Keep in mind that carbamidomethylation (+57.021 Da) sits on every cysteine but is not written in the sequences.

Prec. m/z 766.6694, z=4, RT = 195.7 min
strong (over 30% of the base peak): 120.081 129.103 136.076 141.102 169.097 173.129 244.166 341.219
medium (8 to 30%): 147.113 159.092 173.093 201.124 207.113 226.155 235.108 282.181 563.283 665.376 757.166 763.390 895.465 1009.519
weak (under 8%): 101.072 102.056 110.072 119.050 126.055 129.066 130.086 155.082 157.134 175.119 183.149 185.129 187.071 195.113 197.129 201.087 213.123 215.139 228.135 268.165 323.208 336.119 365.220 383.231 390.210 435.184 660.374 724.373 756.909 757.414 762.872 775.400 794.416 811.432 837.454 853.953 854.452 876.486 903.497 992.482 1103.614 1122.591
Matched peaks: y1 147.113 | y2 244.166 | y3 341.219 | y6 660.374 | y7 775.400 | y8 903.497 | y10 1103.614 | b2 169.097 | b3 282.181 | b4 383.231 | b15^2 762.872 | y1-18 129.103 | y1-17 130.086 | y2-18 226.155 | y3-18 323.208 | b4-18 365.220 | a2 141.102 | internal AG-28 101.072 | internal AG 129.066 | internal GP 155.082 | internal AL-28 157.134 | internal TA 173.093 | internal IS-28 173.129 | internal AL 185.129 | internal DA 187.071 | internal PP 195.113 | internal VP 197.129 | internal AE 201.087 | internal IS 201.124 | internal LT 215.139 | internal LGG 228.135 | internal GPL 268.165 | internal DGY 336.119 | Imm-E 102.056 | Imm-Y 136.076 | Imm-W 159.092
Peptide call: PALTAEEWLGGRDAGPLLISLKDGYVPPK (very likely, 90%)
Modifications: none; Elemental formula: C141H223N35O41; Monoisotopic mass: 3062.6441 Da; Share of listed intensity explained: 73%; Neutral mass: 3062.648 Da; Order not shown by the fragments: P1-A2, A5-G15, P16-I19, S20-L21, G24-V26

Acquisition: The sample is from Homo sapiens. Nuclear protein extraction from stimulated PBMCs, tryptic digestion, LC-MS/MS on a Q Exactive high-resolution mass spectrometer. Sample conditions: material: peripheral blood mononuclear cells; treatment: inflammatory stimulation; extract: nuclear proteins; method: Q Exactive LC-MS/MS. The technique used to fragment the peptides was HCD.